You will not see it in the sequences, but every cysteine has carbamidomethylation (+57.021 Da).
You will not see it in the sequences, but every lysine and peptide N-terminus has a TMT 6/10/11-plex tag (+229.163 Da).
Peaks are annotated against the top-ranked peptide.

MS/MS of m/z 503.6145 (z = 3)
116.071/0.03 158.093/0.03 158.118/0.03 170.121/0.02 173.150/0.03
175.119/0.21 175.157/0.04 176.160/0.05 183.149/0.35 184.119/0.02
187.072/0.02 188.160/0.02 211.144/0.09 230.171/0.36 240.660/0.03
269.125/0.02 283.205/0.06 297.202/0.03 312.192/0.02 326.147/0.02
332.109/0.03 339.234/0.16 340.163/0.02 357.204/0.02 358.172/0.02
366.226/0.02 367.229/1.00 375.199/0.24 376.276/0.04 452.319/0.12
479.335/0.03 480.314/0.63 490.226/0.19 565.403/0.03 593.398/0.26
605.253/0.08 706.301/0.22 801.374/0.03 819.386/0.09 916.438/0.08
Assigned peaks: 367.229 is b1, 480.314 is b2, 230.171 is tag ion, 183.149 is internal LP-CO, 593.398 is b3, 375.199 is y3, 706.301 is y6, 175.119 is y1, 490.226 is y4, 339.234 is a1, 452.319 is a2, 819.386 is y7, 211.144 is internal LP, 605.253 is y5, 916.438 is y8, 158.093 is y1-NH3, 332.109 is internal TDD, 565.403 is a3, 297.202 is b3++, 240.660 is b2++, 801.374 is y7-H2O, 312.192 is internal PLT, 187.072 is internal DA, 358.172 is y3-NH3, 184.119 is b1++
Best candidate: HILPLTDDAER (0.99)
Modifications: only the fixed ones
Calculated mass: 1507.8197 Da
Bonds covered: 9 of 10
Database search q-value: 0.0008
Organism: Mus musculus
Measured neutral mass: 1507.822 Da
Order not shown by the fragments: A9-E10

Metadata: Sampled organism(s): Mus musculus. The sample: strain: C57BL/6 background; material: tibialis anterior muscle; health: mixed: healthy and Duchenne muscular dystrophy models; time: 16 weeks of age; multiplexed genotypes: wild type, mdx, mdx52 (3 mice each); fraction: IEF fraction 59. Peptides were generated by digestion with trypsin. Instrument used: Q Exactive. Fragmentation used: HCD.